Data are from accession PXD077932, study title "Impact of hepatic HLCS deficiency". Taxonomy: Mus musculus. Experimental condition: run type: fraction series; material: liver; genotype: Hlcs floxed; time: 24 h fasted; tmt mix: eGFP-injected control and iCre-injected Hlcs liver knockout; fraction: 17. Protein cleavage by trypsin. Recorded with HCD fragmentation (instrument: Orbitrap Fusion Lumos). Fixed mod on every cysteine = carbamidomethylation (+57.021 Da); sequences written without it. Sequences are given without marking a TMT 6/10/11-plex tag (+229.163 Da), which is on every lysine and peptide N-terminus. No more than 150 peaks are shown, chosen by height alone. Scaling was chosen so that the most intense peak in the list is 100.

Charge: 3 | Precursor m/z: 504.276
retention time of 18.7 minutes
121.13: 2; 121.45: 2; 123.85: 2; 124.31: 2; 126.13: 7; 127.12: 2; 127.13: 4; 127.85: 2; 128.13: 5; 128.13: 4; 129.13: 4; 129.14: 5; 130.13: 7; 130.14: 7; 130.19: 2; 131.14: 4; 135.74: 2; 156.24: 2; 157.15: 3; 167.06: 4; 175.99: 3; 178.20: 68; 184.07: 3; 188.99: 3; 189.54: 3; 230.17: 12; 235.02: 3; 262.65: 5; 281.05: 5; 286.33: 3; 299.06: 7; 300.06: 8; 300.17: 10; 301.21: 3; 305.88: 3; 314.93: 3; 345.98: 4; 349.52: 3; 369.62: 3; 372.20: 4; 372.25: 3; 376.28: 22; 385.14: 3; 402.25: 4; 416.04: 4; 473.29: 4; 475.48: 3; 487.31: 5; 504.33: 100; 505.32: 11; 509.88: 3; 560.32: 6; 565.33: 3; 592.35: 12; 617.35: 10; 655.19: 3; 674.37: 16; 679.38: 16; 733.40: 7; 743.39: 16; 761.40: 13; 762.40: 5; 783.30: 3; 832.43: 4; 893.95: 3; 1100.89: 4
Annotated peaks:
- 376.28: y1 +K
- 592.35: y3 +SE
- 679.38: y4 +S
- 301.21: b1 +A
- 372.25: b2 +A
- 473.29: b3 +T
- 560.32: b4 +S
- 617.35: b5 +G
- 674.37: b6 +G
- 761.40: b7 +S
- 487.31: y2-H2O
- 743.39: b7-H2O
- 733.40: a7
- 230.17: cleaved tag
- 126.13: tag reporter
- 127.12: tag reporter
- 127.13: tag reporter
- 128.13: tag reporter
- 128.13: tag reporter
- 129.13: tag reporter
- 129.14: tag reporter
- 130.13: tag reporter
- 130.14: tag reporter
- 131.14: tag reporter
- 762.40: b7 13C
Assignment: AATSGGSASSEK
ID confidence: 99%
Next best: n/a
Modifications: only the fixed ones
Share of listed intensity explained: 39%
Backbone bonds with an ion: 10 of 11
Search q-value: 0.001
Taxon: Mus musculus
Peptide ends: one end was not made by the enzyme
Residues the ladder does not order: S10-E11